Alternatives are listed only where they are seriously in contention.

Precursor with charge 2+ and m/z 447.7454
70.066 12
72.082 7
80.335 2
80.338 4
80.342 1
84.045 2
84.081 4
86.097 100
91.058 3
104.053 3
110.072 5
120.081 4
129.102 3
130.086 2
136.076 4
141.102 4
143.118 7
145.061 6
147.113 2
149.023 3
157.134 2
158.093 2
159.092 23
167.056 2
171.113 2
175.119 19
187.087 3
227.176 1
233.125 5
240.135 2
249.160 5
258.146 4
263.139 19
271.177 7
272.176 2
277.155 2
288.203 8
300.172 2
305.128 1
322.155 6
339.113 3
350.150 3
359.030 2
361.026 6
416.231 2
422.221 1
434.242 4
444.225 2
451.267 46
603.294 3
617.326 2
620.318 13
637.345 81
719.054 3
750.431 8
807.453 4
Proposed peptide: SGLWYIR (0.99)
Modified residues: none
Mass error: +0.3 ppm
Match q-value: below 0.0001
Stretches of unproven order: none
Fragment matches: 86.097 (immonium L/I), 637.345 (y4), 451.267 (y3), 159.092 (immonium W), 175.119 (y1), 620.318 (y4-NH3), 750.431 (y5), 288.203 (y2), 143.118 (internal GL-CO), 271.177 (y2-NH3), 145.061 (b2), 322.155 (internal WY-CO), 249.160 (internal YI-CO), 258.146 (b3), 136.076 (immonium Y), 807.453 (y6), 434.242 (y3-NH3), 350.150 (internal WY), 416.231 (a4), 300.172 (internal LW), 444.225 (b4), 158.093 (y1-NH3), 272.176 (internal LW-CO), 171.113 (internal GL), 277.155 (internal YI), 240.135 (b3-H2O)

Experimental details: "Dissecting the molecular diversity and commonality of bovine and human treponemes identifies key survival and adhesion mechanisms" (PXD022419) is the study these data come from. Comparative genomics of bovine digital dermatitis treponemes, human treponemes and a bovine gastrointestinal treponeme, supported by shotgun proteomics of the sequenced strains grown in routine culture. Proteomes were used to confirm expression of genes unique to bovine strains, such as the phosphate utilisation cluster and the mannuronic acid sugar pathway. Sample details: organism: Treponema phagedenis; material: cell pellet. Digestion of the proteins employed trypsin. The mass spectrometer was Q Exactive.